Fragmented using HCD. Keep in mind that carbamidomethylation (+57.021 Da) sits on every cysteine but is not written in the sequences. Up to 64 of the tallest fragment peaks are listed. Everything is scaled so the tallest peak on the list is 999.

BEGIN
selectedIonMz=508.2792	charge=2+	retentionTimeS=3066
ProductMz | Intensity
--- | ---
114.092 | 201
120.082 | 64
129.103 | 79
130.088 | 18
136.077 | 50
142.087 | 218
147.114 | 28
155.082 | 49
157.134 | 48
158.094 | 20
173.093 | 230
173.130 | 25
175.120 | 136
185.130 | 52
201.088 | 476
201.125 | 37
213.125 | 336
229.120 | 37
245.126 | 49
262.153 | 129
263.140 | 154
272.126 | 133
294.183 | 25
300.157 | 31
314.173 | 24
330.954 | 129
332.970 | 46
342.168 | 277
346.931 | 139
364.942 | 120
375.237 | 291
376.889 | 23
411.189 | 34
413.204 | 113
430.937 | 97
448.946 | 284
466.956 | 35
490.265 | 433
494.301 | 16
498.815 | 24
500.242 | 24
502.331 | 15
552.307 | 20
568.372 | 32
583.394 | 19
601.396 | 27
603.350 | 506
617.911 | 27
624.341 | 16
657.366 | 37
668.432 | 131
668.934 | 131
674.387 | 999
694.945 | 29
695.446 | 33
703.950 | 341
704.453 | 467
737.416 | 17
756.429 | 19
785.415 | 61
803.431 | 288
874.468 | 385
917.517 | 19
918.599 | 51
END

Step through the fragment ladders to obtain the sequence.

Precursor neutral mass is 1014.544 Da (m/z 508.2792, charge state 2+).

Stepping through the y ions from the C-terminus, beginning from water plus a proton (19.018):
y1 175.120: +156.102 = R
y2 262.153: +87.033 = S
y3 375.237: +113.084 = L/I
y4 490.265: +115.028 = D
y5 603.350: +113.085 = L/I
y6 674.387: +71.037 = A
y7 803.431: +129.044 = E
y8 874.468: +71.037 = A
Step from the last y ion to MH+: 141.08 = V with the terminal +42.01

b series (read from the N-terminus; start 1.007, a proton):
b1 142.087: +141.080 = V with the terminal +42.01
b2 213.125: +71.038 = A
b3 342.168: +129.043 = E
b4 413.204: +71.036 = A

The spectrum is assigned to [Acetyl]-VAEALDISR, calculated mass 1014.535 Da. The masses do not tell L from I, so that choice is not read from the ladders.

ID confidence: 99%
Assignments: 114.09 is a1 | 142.09 is b1 | 158.09 is y1-NH3 | 173.09 is int AE-CO | 173.13 is int IS-CO | 175.12 is y1 | 185.13 is a2 | 201.09 is int AE | 201.13 is int IS | 213.13 is b2 | 229.12 is int LD | 245.13 is y2-NH3 | 262.15 is y2 | 272.13 is int AEA | 300.16 is int ALD | 314.17 is a3 | 342.17 is b3 | 375.24 is y3 | 413.20 is b4 | 490.27 is y4 | 603.35 is y5 | 657.37 is y6-NH3 | 674.39 is y6 | 785.42 is y7-H2O | 803.43 is y7 | 874.47 is y8